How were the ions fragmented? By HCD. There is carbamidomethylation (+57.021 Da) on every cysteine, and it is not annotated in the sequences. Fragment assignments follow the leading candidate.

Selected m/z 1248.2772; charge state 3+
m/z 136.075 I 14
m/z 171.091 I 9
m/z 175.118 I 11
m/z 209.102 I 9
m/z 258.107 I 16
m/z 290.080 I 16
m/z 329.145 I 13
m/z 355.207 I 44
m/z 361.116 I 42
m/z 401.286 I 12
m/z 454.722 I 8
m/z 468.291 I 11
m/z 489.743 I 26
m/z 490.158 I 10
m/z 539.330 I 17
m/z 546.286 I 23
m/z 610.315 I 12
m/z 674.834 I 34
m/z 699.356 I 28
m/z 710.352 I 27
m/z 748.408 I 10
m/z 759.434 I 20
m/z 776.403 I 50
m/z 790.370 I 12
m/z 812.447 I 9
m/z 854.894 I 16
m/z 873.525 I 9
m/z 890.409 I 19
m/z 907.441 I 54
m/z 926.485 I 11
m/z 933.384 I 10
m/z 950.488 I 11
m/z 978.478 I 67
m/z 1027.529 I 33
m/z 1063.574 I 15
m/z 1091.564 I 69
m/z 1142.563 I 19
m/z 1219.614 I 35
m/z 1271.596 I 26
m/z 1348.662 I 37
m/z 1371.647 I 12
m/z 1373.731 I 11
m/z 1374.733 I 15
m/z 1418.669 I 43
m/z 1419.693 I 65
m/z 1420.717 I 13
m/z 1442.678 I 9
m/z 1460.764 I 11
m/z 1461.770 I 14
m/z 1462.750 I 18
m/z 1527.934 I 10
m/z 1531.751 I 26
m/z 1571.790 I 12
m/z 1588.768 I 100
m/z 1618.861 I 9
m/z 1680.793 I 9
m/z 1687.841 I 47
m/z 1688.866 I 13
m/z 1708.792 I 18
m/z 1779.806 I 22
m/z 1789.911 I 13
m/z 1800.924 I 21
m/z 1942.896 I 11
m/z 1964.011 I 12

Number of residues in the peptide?
It contains 33 residues.

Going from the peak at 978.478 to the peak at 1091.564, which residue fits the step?
Gap 113.086: leucine or isoleucine (L/I), residue mass 113.084.

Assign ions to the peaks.
imm. Y 136.08, int. HA 209.10, int. QE 258.11, int. CE 290.08, int. QEA 329.15, y3 355.21, int. EAC 361.12, y4 468.29, b9(2+) 489.74, int. EACE 490.16, y5 539.33, b10(2+) 546.29, b11(2+) 610.32, b12(2+) 674.83, y6 699.36, b13(2+) 710.35, a7 748.41, b7 776.40, b14(2+) 790.37, y7 812.45, b15(2+) 854.89, b16(2+) 890.41, b8 907.44, y8 926.49, a9 950.49, b9 978.48, y9 1027.53, a10 1063.57, b10 1091.56, y10 1142.56, b11 1219.61, y11 1271.60, b12 1348.66, y12 1418.67, b13 1419.69, y13 1531.75, y14 1588.77, y15 1687.84, b16 1779.81, y16 1800.92

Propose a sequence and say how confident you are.
RFQSSAVMALQEACEAYLVGLFEDTNLCAIHAK (near certain, 99%)